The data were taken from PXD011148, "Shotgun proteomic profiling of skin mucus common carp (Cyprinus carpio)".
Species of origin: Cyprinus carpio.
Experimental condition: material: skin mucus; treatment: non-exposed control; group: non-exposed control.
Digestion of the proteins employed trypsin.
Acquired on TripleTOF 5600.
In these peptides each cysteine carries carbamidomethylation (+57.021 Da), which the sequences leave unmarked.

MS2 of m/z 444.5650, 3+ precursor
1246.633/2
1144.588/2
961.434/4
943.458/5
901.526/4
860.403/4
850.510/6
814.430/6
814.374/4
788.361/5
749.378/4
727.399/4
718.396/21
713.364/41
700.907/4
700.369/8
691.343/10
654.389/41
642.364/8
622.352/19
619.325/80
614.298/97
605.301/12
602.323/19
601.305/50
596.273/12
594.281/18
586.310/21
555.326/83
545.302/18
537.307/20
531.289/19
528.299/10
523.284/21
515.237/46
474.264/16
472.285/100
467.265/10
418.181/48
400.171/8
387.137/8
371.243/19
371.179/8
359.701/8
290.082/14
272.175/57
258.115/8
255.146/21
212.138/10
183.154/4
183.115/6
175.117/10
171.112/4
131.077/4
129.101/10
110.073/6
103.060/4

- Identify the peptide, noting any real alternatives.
    KCEPVVM(+15.99)TVPR: 0.99

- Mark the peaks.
  y1 (175.117), y2-NH3 (255.146), b4++ (258.115), y2 (272.175), int. CE (290.082), y6++ (359.701), y3 (371.243), int. CEP (387.137), b3-H2O (400.171), b3 (418.181), y4 (472.285), b4 (515.237), y5-CH4SO (555.326), y5-H2O (601.305), b5 (614.298), y5 (619.325), y6-H2O (700.369), b6 (713.364), y6 (718.396), b7 (860.403), b8 (961.434)

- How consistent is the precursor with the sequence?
  Theoretical m/z = 444.5652, thus error = -0.4 ppm.